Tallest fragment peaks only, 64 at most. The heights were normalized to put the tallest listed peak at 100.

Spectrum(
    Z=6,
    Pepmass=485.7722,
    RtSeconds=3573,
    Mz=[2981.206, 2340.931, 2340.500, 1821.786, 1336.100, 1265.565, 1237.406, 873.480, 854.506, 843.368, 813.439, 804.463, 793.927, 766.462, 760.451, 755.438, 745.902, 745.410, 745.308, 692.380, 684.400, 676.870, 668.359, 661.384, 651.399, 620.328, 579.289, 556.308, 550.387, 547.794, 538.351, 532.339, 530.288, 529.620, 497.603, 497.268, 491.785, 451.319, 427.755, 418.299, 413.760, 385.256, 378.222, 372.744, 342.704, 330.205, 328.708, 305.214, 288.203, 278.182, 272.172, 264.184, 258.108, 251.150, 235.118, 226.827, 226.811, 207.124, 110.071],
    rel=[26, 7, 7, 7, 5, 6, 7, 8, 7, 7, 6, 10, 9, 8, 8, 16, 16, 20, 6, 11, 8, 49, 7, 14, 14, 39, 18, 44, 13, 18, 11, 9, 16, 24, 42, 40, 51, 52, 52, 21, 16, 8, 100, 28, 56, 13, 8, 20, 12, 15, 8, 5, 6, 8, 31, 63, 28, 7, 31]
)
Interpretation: (tmtpro)-LHEAVQEIVPHLNEHDHK(tmtpro)R - very high
Mods: a TMTpro tag on the N-terminus and a TMTpro tag on K18; Mass error: -0.7 ppm; Matched intensity: 61%; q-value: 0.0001; Residues whose order the peaks leave open: I8-V9, N13-D16, H17-R19
Peaks accounted for: 372.744 (y3²⁺) | 620.328 (y7²⁺) | 676.870 (y8²⁺) | 497.268 (y9³⁺) | 793.927 (y10²⁺) | 529.620 (y10³⁺) | 418.299 (b1) | 278.182 (b2²⁺) | 684.400 (b3) | 342.704 (b3²⁺) | 755.438 (b4) | 378.222 (b4²⁺) | 854.506 (b5) | 427.755 (b5²⁺) | 491.785 (b6²⁺) | 556.308 (b7²⁺) | 668.359 (y8-NH3²⁺) | 547.794 (b7-NH3²⁺) | 207.124 (PH-CO internal) | 235.118 (PH internal) | 251.150 (HL internal) | 258.108 (QE internal) | 110.071 (H immonium) | 305.214 (whole tag) | 497.603 (y9³⁺+i)

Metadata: The digestion used trypsin. Instrument: Orbitrap Fusion Lumos.